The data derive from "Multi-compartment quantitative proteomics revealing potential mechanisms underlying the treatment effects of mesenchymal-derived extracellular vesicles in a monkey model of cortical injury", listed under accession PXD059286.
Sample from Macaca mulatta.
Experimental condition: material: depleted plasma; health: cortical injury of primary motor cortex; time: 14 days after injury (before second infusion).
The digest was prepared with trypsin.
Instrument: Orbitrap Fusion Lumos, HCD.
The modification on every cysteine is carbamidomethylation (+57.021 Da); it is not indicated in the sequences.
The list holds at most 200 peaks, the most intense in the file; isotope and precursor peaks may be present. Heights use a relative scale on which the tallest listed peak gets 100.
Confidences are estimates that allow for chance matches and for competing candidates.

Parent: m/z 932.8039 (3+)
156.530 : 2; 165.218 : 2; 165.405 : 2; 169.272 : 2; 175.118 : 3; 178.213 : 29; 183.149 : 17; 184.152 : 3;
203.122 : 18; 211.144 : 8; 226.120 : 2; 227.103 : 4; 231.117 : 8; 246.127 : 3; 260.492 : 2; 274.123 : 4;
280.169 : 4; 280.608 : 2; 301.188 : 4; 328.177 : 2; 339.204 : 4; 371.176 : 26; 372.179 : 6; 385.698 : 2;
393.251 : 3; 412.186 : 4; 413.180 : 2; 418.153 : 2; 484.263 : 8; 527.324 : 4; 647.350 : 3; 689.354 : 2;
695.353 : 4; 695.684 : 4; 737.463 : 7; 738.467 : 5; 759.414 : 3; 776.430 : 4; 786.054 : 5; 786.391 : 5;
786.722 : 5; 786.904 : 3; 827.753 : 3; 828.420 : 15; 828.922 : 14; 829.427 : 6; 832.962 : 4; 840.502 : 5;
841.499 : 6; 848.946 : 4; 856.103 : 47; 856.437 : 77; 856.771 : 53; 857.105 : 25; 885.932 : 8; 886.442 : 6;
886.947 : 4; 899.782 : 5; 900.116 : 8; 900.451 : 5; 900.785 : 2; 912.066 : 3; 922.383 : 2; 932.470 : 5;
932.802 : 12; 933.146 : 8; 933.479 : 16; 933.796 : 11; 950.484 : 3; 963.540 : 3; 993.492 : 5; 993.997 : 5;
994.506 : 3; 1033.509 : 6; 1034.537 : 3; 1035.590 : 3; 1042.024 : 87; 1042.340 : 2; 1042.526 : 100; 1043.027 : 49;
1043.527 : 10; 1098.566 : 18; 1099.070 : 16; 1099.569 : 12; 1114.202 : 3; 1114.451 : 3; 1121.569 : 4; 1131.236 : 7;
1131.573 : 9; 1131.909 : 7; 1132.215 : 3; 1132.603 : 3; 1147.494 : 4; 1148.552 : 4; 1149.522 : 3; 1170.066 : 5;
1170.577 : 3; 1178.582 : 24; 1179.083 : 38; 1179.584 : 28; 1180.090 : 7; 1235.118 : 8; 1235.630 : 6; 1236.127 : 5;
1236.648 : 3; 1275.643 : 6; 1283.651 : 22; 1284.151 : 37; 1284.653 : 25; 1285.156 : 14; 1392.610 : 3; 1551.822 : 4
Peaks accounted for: y1 = 175.12 | PI-CO internal = 183.15 | PI-CO internal isotope = 184.15 | a2 = 203.12 | PI internal = 211.14 | b2 = 231.12 | IC-CO internal = 246.13 | IC internal = 274.12 | PIC internal = 371.18 | PIC internal isotope = 372.18 | PICL internal = 484.26 | y15 2+ = 828.42 | y15 2+ isotope = 828.92 | y15 2+ 2nd isotope = 829.43 | y23 3+ = 856.10 | y23 3+ isotope = 856.44 | y23 3+ 2nd isotope = 856.77 | y23 3+ 3rd isotope = 857.11 | y16 2+ = 885.93 | y16 2+ isotope = 886.44 | y16 2+ 2nd isotope = 886.95 | y24 3+ = 899.78 | y24 3+ isotope = 900.12 | y24 3+ 2nd isotope = 900.45 | y24 3+ 3rd isotope = 900.79 | precursor 3+ = 932.80 | y18 2+ = 993.49 | y18 2+ isotope = 994.00 | y18 2+ 2nd isotope = 994.51 | y19-NH3 2+ = 1033.51 | y19 2+ = 1042.02 | y19 2+ isotope = 1042.53 | y19 2+ 2nd isotope = 1043.03 | y19 2+ 3rd isotope = 1043.53 | y20 2+ = 1098.57 | y20 2+ isotope = 1099.07 | y20 2+ 2nd isotope = 1099.57 | y21-NH3 2+ = 1170.07 | y21-NH3 2+ isotope = 1170.58 | y21 2+ = 1178.58 | y21 2+ isotope = 1179.08 | y21 2+ 2nd isotope = 1179.58 | y21 2+ 3rd isotope = 1180.09 | y22 2+ = 1235.12 | y22 2+ isotope = 1235.63 | y22 2+ 2nd isotope = 1236.13 | y23 2+ = 1283.65 | y23 2+ isotope = 1284.15 | y23 2+ 2nd isotope = 1284.65 | y23 2+ 3rd isotope = 1285.16
Call: VMPICLPSKDYAEVGRVGYVSGWGR
Probability correct: 90%
Modified residues: only the fixed ones
Chemical formula: C125H194N34O35S2
Theoretical neutral mass: 2795.3887 Da
Intensity explained: 77%
Bonds covered: 10 of 24
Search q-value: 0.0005
Neutral mass: 2795.390 Da
Residues the ladder does not order: S8-K9, Y11-G24